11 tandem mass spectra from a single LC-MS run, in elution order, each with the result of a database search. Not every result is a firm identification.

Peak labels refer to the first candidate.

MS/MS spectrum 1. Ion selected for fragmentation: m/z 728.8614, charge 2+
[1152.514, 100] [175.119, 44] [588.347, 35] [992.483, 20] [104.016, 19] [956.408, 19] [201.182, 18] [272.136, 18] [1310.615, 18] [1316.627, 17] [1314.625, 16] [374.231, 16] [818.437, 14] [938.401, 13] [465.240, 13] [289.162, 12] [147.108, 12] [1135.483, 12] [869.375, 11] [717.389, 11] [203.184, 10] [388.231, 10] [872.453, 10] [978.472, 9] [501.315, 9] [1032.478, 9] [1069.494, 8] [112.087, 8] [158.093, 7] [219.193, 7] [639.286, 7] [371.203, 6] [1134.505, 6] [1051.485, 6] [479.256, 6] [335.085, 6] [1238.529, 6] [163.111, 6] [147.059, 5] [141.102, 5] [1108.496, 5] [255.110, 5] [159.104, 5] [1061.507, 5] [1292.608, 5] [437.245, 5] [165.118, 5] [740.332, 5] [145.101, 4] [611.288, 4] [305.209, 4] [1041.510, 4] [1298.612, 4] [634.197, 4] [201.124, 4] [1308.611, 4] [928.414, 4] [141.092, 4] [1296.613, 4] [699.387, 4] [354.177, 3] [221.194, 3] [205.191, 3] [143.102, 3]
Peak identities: 175.119 [y1] | 289.162 [y2] | 388.231 [y3] | 501.315 [y4] | 588.347 [y5] | 717.389 [y6] | 818.437 [y7] | 992.483 [y8] | 465.240 [b1] | 639.286 [b2] | 740.332 [b3] | 869.375 [b4] | 956.408 [b5] | 1069.494 [b6] | 158.093 [y1-NH3] | 272.136 [y2-NH3] | 371.203 [y3-NH3] | 938.401 [b5-H2O] | 1051.485 [b6-H2O] | 437.245 [a1] | 611.288 [a2] | 928.414 [a5] | 201.124 [SL internal] | 112.087 [R-NH3 immonium]
Proposed peptide: [iTRAQ8plex]-C[Carbamidomethyl]C[Propionamide]TESLVNR (confidence 0.90)
Modifications: an iTRAQ 8-plex tag on the N-terminus, carbamidomethylation on C1 and propionamide on C2 | Precursor mass error: -2.4 ppm | Explained intensity: 43% | Stretches of unproven order: none

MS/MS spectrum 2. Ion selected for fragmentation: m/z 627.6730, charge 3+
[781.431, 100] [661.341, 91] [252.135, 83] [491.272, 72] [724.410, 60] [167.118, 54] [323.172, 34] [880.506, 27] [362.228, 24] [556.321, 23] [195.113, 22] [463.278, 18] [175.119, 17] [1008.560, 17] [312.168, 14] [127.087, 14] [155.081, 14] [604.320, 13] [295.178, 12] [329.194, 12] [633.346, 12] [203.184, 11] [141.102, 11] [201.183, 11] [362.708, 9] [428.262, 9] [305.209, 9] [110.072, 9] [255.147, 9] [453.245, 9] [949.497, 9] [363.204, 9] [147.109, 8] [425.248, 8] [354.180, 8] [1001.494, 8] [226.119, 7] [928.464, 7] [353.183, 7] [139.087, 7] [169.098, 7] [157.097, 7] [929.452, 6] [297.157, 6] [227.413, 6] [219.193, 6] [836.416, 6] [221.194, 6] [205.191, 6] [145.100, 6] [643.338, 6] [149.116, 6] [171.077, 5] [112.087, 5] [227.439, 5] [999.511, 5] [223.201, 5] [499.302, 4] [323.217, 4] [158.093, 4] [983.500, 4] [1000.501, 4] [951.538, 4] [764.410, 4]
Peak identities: 175.119 [y1] | 329.194 [y3] | 428.262 [y4] | 499.302 [y5] | 556.321 [y6] | 724.410 [y8] | 362.708 [y8++] | 781.431 [y9] | 880.506 [y10] | 951.538 [y11] | 1008.560 [y12] | 362.228 [b1] | 491.272 [b2] | 604.320 [b3] | 661.341 [b4] | 158.093 [y1-NH3] | 255.147 [y2-NH3] | 312.168 [y3-NH3] | 764.410 [y9-NH3] | 643.338 [b4-H2O] | 983.500 [b8-H2O] | 463.278 [a2] | 127.087 [GP-CO internal] | 141.102 [PA-CO internal] | 155.081 [GP internal] | 157.097 [VG internal] | 169.098 [PA internal] | 171.077 [P[Oxidation]G internal] | 226.119 [GPA internal] | 297.157 [PAGA internal] | 453.245 [PAGAVG internal] | 112.087 [R-NH3 immonium]
Proposed peptide: [iTRAQ8plex]-GEP[Oxidation]GP[Oxidation]VGAVGPAGAVGPR (confidence 0.75)

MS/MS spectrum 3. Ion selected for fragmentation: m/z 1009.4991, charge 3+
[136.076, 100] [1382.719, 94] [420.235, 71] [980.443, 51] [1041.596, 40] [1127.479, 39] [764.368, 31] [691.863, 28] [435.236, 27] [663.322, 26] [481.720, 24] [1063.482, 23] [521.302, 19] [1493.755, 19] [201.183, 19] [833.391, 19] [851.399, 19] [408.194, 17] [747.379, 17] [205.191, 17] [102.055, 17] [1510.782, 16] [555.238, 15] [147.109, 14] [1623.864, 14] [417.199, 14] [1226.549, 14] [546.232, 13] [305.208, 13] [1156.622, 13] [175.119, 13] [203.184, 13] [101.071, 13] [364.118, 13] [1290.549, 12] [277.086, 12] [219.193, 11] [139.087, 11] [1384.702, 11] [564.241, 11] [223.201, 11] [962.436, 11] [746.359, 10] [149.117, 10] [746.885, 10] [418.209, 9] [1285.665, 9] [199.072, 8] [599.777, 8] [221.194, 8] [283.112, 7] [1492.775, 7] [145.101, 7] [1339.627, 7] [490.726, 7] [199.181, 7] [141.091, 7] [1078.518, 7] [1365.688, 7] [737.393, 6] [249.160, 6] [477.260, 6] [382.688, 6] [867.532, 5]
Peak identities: 175.119 [y1] | 435.236 [y3] | 867.532 [y4] | 1041.596 [y6] | 521.302 [y6++] | 1156.622 [y7] | 1285.665 [y8] | 1382.719 [y9] | 691.863 [y9++] | 1510.782 [y10] | 1623.864 [y11] | 420.235 [b1] | 477.260 [b2] | 663.322 [b4] | 764.368 [b5] | 851.399 [b6] | 980.443 [b7] | 1127.479 [b8] | 1290.549 [b9] | 418.209 [y3-NH3] | 1365.688 [y9-NH3] | 1492.775 [y10-H2O] | 1493.755 [y10-NH3] | 746.885 [y10-H2O++] | 747.379 [y10-NH3++] | 746.359 [b5-H2O] | 833.391 [b6-H2O] | 962.436 [b7-H2O] | 1063.482 [b8-CH4SO] | 1226.549 [b9-CH4SO] | 1339.627 [b10-CH4SO] | 277.086 [EM[Oxidation] internal] | 364.118 [SEM[Oxidation] internal] | 101.071 [Q immonium] | 102.055 [E immonium] | 136.076 [Y immonium]
Proposed peptide: [iTRAQ8plex]-N[Deamidated]GGETSEM[Oxidation]YLIQPEDSSK[iTRAQ8plex]PYR (confidence 0.99)
Modifications: an iTRAQ 8-plex tag on the N-terminus, deamidation on N1, oxidation on M8 and an iTRAQ 8-plex tag on K18 | Precursor mass error: -1.5 ppm | Explained intensity: 73% | Stretches of unproven order: G3-E4, P19-Y20

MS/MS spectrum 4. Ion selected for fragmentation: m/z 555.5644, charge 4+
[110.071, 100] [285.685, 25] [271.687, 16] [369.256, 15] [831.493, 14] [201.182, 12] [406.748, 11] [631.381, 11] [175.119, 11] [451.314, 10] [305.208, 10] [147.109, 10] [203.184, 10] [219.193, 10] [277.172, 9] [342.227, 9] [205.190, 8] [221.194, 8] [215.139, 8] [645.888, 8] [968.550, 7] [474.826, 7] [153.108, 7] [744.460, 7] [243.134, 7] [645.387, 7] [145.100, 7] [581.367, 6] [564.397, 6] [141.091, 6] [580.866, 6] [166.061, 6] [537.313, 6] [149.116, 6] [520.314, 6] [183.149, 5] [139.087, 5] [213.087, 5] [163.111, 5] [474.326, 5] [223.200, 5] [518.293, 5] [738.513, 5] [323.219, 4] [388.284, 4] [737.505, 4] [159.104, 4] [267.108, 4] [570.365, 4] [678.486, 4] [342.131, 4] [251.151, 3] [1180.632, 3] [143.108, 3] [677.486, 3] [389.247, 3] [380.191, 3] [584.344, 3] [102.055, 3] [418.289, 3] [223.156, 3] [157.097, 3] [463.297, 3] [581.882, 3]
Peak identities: 175.119 [y1] | 389.247 [y3] | 518.293 [y4] | 631.381 [y5] | 744.460 [y6] | 831.493 [y7] | 968.550 [y8] | 1180.632 [y10] | 570.365 [b2] | 285.685 [b2++] | 342.227 [b3++] | 406.748 [b4++] | 463.297 [b5++] | 520.314 [b6++] | 277.172 [b2-NH3++] | 213.087 [PD internal] | 215.139 [TL internal] | 223.156 [HL-CO internal] | 243.134 [LE internal] | 251.151 [HL internal] | 380.191 [HLE internal] | 102.055 [E immonium] | 110.071 [H immonium]
Proposed peptide: [iTRAQ8plex]-KHLEINPDHSIIETLR (confidence 0.85) / K[iTRAQ8plex]HLEINPDHSIIETLR (confidence 0.10)
Same sequence; the site is what is uncertain.
Modifications: an iTRAQ 8-plex tag on the N-terminus | Precursor mass error: -4.1 ppm | Explained intensity: 50% | Stretches of unproven order: K1-H2, P7-D8, T14-L15

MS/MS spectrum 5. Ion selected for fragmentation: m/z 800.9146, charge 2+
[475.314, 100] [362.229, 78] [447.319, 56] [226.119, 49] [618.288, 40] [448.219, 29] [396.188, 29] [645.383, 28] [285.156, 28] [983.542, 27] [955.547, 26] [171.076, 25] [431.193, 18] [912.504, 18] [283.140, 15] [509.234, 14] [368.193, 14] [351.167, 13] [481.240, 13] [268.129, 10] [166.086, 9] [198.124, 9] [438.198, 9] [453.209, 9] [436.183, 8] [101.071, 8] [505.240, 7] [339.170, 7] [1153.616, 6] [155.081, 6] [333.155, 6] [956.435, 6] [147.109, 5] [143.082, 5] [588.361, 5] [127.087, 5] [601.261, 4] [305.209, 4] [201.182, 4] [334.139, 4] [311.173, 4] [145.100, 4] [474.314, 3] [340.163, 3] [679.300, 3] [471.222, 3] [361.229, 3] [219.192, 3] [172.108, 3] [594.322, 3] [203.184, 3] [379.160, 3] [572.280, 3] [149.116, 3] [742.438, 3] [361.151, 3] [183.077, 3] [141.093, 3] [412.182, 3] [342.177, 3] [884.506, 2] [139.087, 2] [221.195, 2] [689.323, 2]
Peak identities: 448.219 [y4] | 689.323 [y6] | 956.435 [y9] | 362.229 [b1] | 475.314 [b2] | 588.361 [b3] | 645.383 [b4] | 742.438 [b5] | 912.504 [b7] | 1153.616 [b9] | 431.193 [y4-NH3] | 447.319 [a2] | 884.506 [a7] | 127.087 [GP-CO internal] | 143.082 [P[Oxidation]G-CO internal] | 155.081 [GP internal] | 171.076 [P[Oxidation]G internal] | 268.129 [P[Oxidation]GP internal] | 412.182 [P[Oxidation]GP[Oxidation]Q internal] | 438.198 [P[Oxidation]GPP[Oxidation]G internal] | 509.234 [PP[Oxidation]GP[Oxidation]Q internal] | 101.071 [Q immonium] | 305.209 [intact tag]
Proposed peptide: [iTRAQ8plex]-GLP[Oxidation]GPP[Oxidation]GP[Oxidation]QGESR (confidence 0.40)

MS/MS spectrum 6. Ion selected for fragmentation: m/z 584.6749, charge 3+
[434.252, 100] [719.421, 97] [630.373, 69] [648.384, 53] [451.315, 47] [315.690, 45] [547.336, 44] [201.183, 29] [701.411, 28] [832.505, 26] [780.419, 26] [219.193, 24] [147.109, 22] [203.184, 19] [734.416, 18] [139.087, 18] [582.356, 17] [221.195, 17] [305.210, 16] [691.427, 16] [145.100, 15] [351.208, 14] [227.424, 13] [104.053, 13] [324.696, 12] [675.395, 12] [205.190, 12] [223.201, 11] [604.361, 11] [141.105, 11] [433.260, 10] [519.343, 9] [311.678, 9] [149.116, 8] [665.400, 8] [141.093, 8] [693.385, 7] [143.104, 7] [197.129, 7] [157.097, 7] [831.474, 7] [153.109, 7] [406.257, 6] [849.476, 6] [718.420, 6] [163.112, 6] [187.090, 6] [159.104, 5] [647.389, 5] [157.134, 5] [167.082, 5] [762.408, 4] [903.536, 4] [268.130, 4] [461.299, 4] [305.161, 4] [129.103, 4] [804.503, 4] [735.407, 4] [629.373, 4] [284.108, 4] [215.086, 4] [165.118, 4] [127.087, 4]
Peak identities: 451.315 [y1] | 582.356 [y2] | 849.476 [y5] | 434.252 [b1] | 547.336 [b2] | 648.384 [b3] | 719.421 [b4] | 832.505 [b5] | 903.536 [b6] | 734.416 [y4-H2O] | 831.474 [y5-H2O] | 630.373 [b3-H2O] | 701.411 [b4-H2O] | 406.257 [a1] | 519.343 [a2] | 691.427 [a4] | 187.090 [T[Dehydrated]M-CO internal] | 215.086 [T[Dehydrated]M internal] | 268.130 [PST[Dehydrated] internal] | 104.053 [M immonium] | 305.210 [intact tag]
Proposed peptide: [iTRAQ8plex]-EITALAPST[Dehydrated]MK[iTRAQ8plex] (confidence 0.80) / [iTRAQ8plex]-EITALAPS[Dehydrated]TMK[iTRAQ8plex] (confidence 0.10)
Same sequence; the site is what is uncertain.

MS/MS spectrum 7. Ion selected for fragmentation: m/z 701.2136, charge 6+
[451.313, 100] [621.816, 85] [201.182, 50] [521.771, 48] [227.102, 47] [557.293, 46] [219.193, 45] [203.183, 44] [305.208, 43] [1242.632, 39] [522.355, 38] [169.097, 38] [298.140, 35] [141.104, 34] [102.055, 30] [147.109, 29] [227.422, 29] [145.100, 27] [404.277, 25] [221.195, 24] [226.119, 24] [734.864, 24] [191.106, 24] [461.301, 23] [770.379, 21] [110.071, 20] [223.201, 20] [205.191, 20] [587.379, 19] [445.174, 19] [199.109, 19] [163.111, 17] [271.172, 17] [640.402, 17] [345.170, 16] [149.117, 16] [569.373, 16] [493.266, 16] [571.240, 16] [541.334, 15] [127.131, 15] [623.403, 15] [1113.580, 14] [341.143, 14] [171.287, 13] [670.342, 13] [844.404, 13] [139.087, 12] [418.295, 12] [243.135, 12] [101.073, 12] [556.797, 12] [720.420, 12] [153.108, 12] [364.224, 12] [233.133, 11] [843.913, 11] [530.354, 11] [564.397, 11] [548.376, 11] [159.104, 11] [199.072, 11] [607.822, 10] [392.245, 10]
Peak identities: 451.313 [y1] | 522.355 [y2] | 623.403 [y3] | 404.277 [b1] | 541.334 [b2] | 271.172 [b2++] | 640.402 [b3] | 364.224 [b4++] | 493.266 [b6++] | 521.771 [b7++] | 1113.580 [b8] | 557.293 [b8++] | 1242.632 [b9] | 621.816 [b9++] | 670.342 [b10++] | 734.864 [b11++] | 770.379 [b12++] | 843.913 [b13++] | 720.420 [y4-H2O] | 226.119 [PAG internal] | 298.140 [AEP internal] | 445.174 [PEAM[Oxidation] internal] | 587.379 [GPK[iTRAQ8plex] internal] | 102.055 [E immonium] | 110.071 [H immonium]
Proposed peptide: [iTRAQ8plex]-VHVSEEGAEPEAM[Oxidation]LEVLGPK[iTRAQ8plex]PALPAGTEDTAK[iTRAQ8plex] at M+1 (confidence 0.50) / [iTRAQ8plex]-VHVSEEGAEPEAMLEVLGP[Oxidation]K[iTRAQ8plex]PALPAGTEDTAK[iTRAQ8plex] at M+1 (confidence 0.10) / [iTRAQ8plex]-VHVSEEGAEPEAMLEVLGPK[iTRAQ8plex]P[Oxidation]ALPAGTEDTAK[iTRAQ8plex] at M+1 (confidence 0.10) / [iTRAQ8plex]-VHVSEEGAEPEAMLEVLGPK[iTRAQ8plex]PALP[Oxidation]AGTEDTAK[iTRAQ8plex] at M+1 (confidence 0.10)
Same sequence; the site is what is uncertain.

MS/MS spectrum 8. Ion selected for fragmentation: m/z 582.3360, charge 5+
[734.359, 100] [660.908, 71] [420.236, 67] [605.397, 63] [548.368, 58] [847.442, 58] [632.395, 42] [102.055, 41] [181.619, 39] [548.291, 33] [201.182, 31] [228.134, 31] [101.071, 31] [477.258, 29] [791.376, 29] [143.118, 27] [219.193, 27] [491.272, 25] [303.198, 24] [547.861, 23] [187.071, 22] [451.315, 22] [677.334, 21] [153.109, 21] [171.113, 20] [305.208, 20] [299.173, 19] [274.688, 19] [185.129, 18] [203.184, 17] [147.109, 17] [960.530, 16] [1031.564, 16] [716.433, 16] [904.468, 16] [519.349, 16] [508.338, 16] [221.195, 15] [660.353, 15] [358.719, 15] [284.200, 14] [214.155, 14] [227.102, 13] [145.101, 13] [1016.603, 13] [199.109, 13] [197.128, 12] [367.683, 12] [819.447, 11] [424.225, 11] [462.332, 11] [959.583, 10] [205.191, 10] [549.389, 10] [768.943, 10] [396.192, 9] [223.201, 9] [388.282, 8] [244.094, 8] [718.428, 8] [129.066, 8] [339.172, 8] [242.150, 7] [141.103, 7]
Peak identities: 451.315 [y1] | 548.368 [y2] | 274.688 [y2++] | 519.349 [y4++] | 632.395 [y6++] | 768.943 [y8++] | 420.236 [b1] | 491.272 [b2] | 548.291 [b3] | 677.334 [b4] | 734.359 [b5] | 847.442 [b6] | 960.530 [b7] | 1031.564 [b8] | 819.447 [a6] | 244.094 [GEG internal] | 299.173 [AVQ internal] | 101.071 [Q immonium] | 102.055 [E immonium] | 305.208 [intact tag]
Proposed peptide: [iTRAQ8plex]-DAGEGLLAVQITD[Carbamidomethyl]PEGK[iTRAQ8plex]PK[iTRAQ8plex] (confidence 0.40) / [iTRAQ8plex]-DAGEGLLAVQITDPE[Carbamidomethyl]GK[iTRAQ8plex]PK[iTRAQ8plex] (confidence 0.30)
Same sequence; the site is what is uncertain.

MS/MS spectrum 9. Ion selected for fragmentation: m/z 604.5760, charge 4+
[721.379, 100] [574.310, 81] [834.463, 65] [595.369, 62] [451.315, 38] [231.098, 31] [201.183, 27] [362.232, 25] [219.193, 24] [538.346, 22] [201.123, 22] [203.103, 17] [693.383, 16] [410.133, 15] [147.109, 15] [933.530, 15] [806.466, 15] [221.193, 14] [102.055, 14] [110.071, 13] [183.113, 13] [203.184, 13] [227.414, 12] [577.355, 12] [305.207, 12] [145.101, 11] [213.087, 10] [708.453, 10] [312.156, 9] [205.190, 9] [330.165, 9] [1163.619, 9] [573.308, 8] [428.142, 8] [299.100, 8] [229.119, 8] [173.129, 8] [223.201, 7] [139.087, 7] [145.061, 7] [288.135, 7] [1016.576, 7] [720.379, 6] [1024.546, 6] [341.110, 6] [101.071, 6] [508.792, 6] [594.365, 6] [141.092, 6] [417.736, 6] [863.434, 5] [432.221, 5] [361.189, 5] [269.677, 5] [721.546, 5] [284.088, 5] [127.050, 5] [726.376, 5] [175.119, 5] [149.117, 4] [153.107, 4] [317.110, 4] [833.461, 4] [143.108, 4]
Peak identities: 451.315 [y1] | 538.346 [y2] | 269.677 [y2++] | 595.369 [y3] | 708.453 [y4] | 1024.546 [y8] | 362.232 [b1] | 574.310 [b3] | 721.379 [b4] | 834.463 [b5] | 933.530 [b6] | 1163.619 [b8] | 577.355 [y3-H2O] | 693.383 [a4] | 806.466 [a5] | 127.050 [GS-H2O internal] | 145.061 [GS internal] | 173.129 [VT-CO internal] | 183.113 [VT-H2O internal] | 201.123 [VT internal] | 203.103 [TE-CO internal] | 213.087 [PD internal] | 229.119 [EV internal] | 231.098 [TE internal] | 312.156 [VTE-H2O internal] | 317.110 [N[Deamidated]GGS internal] | 330.165 [VTE internal] | 102.055 [E immonium]
Proposed peptide: [iTRAQ8plex]-GPDFLVTEVEN[Deamidated]GGSLGSK[iTRAQ8plex] (confidence 0.90)
Modifications: an iTRAQ 8-plex tag on the N-terminus, deamidation on N11 and an iTRAQ 8-plex tag on K18 | Precursor mass error: -1.7 ppm | Explained intensity: 67% | Stretches of unproven order: P2-D3, T7-E8, V9-E10, N11-S14

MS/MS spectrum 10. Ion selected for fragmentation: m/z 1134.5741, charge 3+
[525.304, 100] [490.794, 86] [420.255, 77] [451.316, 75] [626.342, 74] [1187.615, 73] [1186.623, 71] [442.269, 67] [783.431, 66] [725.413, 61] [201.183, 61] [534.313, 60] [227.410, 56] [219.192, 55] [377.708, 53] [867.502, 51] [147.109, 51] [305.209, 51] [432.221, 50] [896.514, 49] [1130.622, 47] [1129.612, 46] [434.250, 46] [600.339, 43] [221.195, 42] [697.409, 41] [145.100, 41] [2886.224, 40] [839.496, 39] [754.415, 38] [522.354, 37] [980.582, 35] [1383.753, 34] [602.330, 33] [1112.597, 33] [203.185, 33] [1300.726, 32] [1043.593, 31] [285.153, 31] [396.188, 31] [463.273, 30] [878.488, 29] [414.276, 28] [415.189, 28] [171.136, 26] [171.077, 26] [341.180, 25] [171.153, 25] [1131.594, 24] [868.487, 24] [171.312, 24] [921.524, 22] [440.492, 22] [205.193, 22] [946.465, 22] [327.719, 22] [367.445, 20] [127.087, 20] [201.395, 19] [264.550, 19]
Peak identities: 451.316 [y1] | 522.354 [y2] | 783.431 [y4] | 896.514 [y5] | 1043.593 [y6] | 442.269 [b1] | 600.339 [b3] | 754.415 [b5] | 377.708 [b5++] | 867.502 [b6] | 434.250 [b6++] | 980.582 [b7] | 490.794 [b7++] | 534.313 [b8++] | 1383.753 [b11] | 525.304 [b2-H2O] | 626.342 [b10-H2O++] | 414.276 [a1] | 839.496 [a6] | 305.209 [intact tag]
Proposed peptide: [iTRAQ8plex]-HTGPGILSMANAGPNTN[Deamidated]GSQFFIC[Carbamidomethyl]TAK[iTRAQ8plex] at M+1 (confidence 0.60) / [iTRAQ8plex]-HTGPGILSMANAGPN[Deamidated]TNGSQFFIC[Carbamidomethyl]TAK[iTRAQ8plex] at M+1 (confidence 0.15) / [iTRAQ8plex]-HTGPGILSMAN[Deamidated]AGPNTNGSQFFIC[Carbamidomethyl]TAK[iTRAQ8plex] at M+1 (confidence 0.10)

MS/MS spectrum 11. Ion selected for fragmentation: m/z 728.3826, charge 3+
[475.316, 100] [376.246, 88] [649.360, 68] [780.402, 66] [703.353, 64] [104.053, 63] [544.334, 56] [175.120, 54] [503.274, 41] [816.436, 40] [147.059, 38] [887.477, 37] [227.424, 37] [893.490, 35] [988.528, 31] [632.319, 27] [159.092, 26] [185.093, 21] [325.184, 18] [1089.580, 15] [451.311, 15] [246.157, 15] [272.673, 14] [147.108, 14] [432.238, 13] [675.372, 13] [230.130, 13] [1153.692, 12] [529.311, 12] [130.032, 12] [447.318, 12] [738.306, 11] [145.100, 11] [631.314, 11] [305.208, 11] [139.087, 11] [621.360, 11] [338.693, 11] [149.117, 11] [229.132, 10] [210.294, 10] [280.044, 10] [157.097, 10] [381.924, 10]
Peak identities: 175.120 [y1] | 246.157 [y2] | 432.238 [y3] | 503.274 [y4] | 632.319 [y5] | 703.353 [y6] | 816.436 [y7] | 887.477 [y8] | 988.528 [y9] | 1089.580 [y10] | 376.246 [b1] | 475.316 [b2] | 649.360 [b3] | 780.402 [b4] | 893.490 [b5] | 229.132 [y2-NH3] | 447.318 [a2] | 621.360 [a3] | 104.053 [M immonium] | 159.092 [W immonium]
Proposed peptide: [iTRAQ8plex]-AVC[Propionamide]MLSNTTAIAEAWAR (confidence 0.90)
Modifications: an iTRAQ 8-plex tag on the N-terminus and propionamide on C3 | Precursor mass error: +3.6 ppm | Explained intensity: 67% | Stretches of unproven order: S6-N7

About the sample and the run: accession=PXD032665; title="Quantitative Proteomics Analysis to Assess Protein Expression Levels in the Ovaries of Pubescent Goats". The sample comes from Capra hircus. The sample: strain: Anhui white goat; material: ovary; itraq mix: prepubertal and pubertal ovaries. Proteins were digested with trypsin. For these measurements the instrument was Q Exactive HF.